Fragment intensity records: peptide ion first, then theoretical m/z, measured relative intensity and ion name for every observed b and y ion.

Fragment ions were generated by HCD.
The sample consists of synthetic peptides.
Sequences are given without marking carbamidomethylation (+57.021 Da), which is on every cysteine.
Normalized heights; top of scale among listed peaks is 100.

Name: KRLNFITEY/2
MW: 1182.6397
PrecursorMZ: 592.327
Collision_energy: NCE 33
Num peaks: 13
182.081 78 y1
285.203 5 b2
311.124 9 y2
330.203 6 b5++
386.745 7 b6++
412.171 14 y3
437.269 11 b7++
501.790 33 b8++
512.330 18 b4
659.399 61 b5
772.483 100 b6
873.531 42 b7
1002.573 50 b8

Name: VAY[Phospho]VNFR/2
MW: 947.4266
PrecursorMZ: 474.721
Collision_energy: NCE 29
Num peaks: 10
171.113 21 b2
175.119 6 y1
322.187 6 y2
414.142 15 b3
425.186 37 y6++
436.230 18 y3
513.211 1 b4
535.299 29 y4
778.328 90 y5
849.365 100 y6

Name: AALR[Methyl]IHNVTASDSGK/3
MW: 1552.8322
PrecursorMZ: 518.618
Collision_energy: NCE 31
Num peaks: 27
143.081 3 b2
147.113 6 y1
204.134 6 y2
291.166 24 y3
338.716 26 b6++
395.738 100 b7++
406.193 4 y4
426.282 4 b4
445.272 22 b8++
493.225 13 y5
495.796 9 b9++
508.244 3 y10++
531.314 4 b10++
539.366 6 b5
564.262 21 y6
574.830 1 b11++
632.344 12 b12++
649.844 1 y12++
665.310 60 y7
676.425 24 b6
704.371 2 b14++
706.386 10 y13++
741.905 4 y14++
764.378 13 y8
790.468 7 b7
878.421 10 y9
889.537 3 b8

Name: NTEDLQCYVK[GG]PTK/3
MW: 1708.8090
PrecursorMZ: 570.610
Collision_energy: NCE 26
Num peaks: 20
147.113 36 y1
216.098 36 b2
294.179 9 y4++
345.213 100 y3
425.245 14 y6++
460.167 11 b4
505.260 31 y7++
569.290 27 y8++
573.251 23 b5
587.351 100 y4
625.832 9 y9++
683.345 41 y10++
686.420 90 y5
701.310 12 b6
747.867 76 y11++
798.390 31 y12++
849.483 63 y6
861.341 12 b7
1009.514 69 y7
1137.572 13 y8

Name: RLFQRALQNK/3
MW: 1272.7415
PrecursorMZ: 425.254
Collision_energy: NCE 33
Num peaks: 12
147.113 100 y1
261.156 9 y2
270.192 9 b2
351.214 29 b5++
386.732 20 b6++
417.261 10 b3
443.275 41 b7++
502.785 3 y8++
507.304 49 b8++
545.319 15 b4
564.325 32 b9++
573.336 28 y5

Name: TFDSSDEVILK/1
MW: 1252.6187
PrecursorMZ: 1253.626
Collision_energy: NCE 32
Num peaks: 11
147.113 27 y1
249.123 35 b2
260.197 58 y2
364.150 45 b3
373.281 66 y3
472.349 41 y4
601.392 44 y5
653.241 46 b6
782.284 100 b7
881.352 53 b8
890.483 22 y8

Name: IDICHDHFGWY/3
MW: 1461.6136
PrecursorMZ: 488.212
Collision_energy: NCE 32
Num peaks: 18
182.081 100 y1
229.118 28 b2
342.202 3 b3
368.160 10 y2
446.193 14 b7++
519.727 9 b8++
548.237 27 b9++
561.217 6 y8++
617.759 5 y9++
639.292 5 b5
675.272 17 y10++
709.309 6 y5
824.336 5 y6
891.378 22 b7
961.395 12 y7
1038.446 4 b8
1095.468 17 b9
1121.426 11 y8

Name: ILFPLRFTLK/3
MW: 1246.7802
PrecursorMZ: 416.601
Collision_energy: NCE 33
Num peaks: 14
147.113 32 y1
227.175 14 b2
260.197 8 y2
361.245 2 y3
389.253 2 y6++
437.779 100 y7++
508.313 3 y4
511.313 43 y8++
567.855 5 y9++
664.414 7 y5
777.498 20 y6
874.551 92 y7
988.598 2 b8
1021.619 3 y8

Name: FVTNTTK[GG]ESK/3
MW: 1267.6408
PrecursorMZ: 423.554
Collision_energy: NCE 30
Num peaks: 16
147.113 61 y1
234.145 61 y2
247.144 64 b2
303.166 9 y4++
348.192 10 b3
353.690 25 y5++
363.187 29 y3
461.235 9 y7++
462.235 5 b4
511.759 24 y8++
561.293 7 y9++
605.325 100 y4
706.373 76 y5
807.421 92 y6
921.464 36 y7
1022.511 11 y8

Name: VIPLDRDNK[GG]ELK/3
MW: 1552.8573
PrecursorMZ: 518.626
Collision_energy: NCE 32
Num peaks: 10
147.113 7 y1
213.160 9 b2
260.197 11 y2
389.239 1 y3
508.778 3 y7++
566.291 9 y8++
622.833 23 y9++
631.377 1 y4
671.360 100 y10++
745.420 2 y5

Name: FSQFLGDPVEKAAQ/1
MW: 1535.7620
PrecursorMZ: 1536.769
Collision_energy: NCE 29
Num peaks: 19
363.166 6 b3
417.246 14 y4
510.235 6 b4
546.288 13 y5
623.319 6 b5
680.340 2 b6
742.409 100 y7
795.367 13 b7
857.436 5 y8
914.458 13 y9
991.488 10 b9
1027.542 5 y10
1120.531 9 b10
1174.610 5 y11
1248.626 5 b11
1302.669 3 y12
1319.663 27 b12
1389.701 1 y13
1390.700 30 b13

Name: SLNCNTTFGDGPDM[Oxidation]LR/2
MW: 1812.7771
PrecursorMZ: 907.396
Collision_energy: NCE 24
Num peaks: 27
175.119 9 y1
201.123 6 b2
288.203 7 y2
315.166 6 b3
435.238 6 y3
475.197 10 b4
589.240 8 b5
647.318 14 y5
690.288 14 b6
704.340 56 y6
750.316 10 y13++
791.335 6 b7
807.338 51 y14++
819.367 17 y7
863.880 1 y15++
876.388 100 y8
938.404 10 b8
995.425 1 b9
1023.456 52 y9
1110.452 10 b10
1124.504 42 y10
1167.474 3 b11
1225.552 22 y11
1339.595 18 y12
1379.553 1 b13
1499.625 7 y13
1613.668 2 y14

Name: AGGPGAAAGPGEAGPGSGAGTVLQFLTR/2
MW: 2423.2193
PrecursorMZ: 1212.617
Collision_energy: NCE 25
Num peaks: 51
175.119 28 y1
276.167 29 y2
283.140 3 b4
340.162 11 b5
389.251 23 y3
411.199 51 b6
482.236 70 b7
536.319 41 y4
553.273 100 b8
610.294 59 b9
664.378 32 y5
707.347 3 b10
764.369 8 b11
777.462 42 y6
876.530 14 y7
893.411 52 b12
907.973 29 y19++
936.484 54 y20++
964.448 68 b13
972.003 34 y21++
977.578 8 y8
1007.521 38 y22++
1021.470 38 b14
1034.599 31 y9
1043.040 6 y23++
1071.551 3 y24++
1105.636 9 y10
1118.522 3 b15
1120.077 57 y25++
1148.588 70 y26++
1162.658 33 y11
1175.544 8 b16
1177.098 7 y27++
1249.690 9 y12
1262.576 16 b17
1306.711 5 y13
1319.597 5 b18
1390.635 15 b19
1403.764 55 y14
1447.656 3 b20
1460.786 76 y15
1531.823 47 y16
1548.704 5 b21
1647.772 9 b22
1660.865 7 y17
1717.887 5 y18
1760.856 7 b23
1814.940 52 y19
1871.961 68 y20
1888.915 7 b24
1942.998 32 y21